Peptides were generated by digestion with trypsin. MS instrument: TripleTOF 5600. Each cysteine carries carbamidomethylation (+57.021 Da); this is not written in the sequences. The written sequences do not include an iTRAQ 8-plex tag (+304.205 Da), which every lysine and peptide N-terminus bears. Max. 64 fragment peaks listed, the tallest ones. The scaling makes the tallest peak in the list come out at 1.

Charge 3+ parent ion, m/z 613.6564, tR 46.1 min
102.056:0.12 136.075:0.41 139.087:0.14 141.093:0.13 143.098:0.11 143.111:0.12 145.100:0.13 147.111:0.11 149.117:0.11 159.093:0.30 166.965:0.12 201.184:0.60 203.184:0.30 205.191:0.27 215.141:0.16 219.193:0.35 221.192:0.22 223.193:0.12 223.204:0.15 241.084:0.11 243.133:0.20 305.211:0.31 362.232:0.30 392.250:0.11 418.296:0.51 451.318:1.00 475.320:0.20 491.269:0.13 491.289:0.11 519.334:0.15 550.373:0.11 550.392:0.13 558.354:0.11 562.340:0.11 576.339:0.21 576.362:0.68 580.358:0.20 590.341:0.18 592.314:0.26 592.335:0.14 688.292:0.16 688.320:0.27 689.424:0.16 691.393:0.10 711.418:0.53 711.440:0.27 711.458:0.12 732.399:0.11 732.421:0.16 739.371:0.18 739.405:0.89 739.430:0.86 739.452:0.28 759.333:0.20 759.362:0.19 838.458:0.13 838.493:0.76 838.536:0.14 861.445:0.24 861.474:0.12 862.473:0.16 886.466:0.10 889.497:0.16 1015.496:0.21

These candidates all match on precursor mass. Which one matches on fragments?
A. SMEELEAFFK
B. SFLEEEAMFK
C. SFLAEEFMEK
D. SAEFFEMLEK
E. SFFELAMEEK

The answer is SAEFFEMLEK, option D. b and y ions matched: 2 for A, 2 for B, 3 for C, 7 for D and 3 for E.

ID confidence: 99%
Explained peaks:
ion	m/z
imm E	102.056
intact tag	305.211
b1	392.250
y1	451.318
y2-H2O	562.340
y2	580.358
b3	592.314
b4	739.405
b5	886.466
b6	1015.496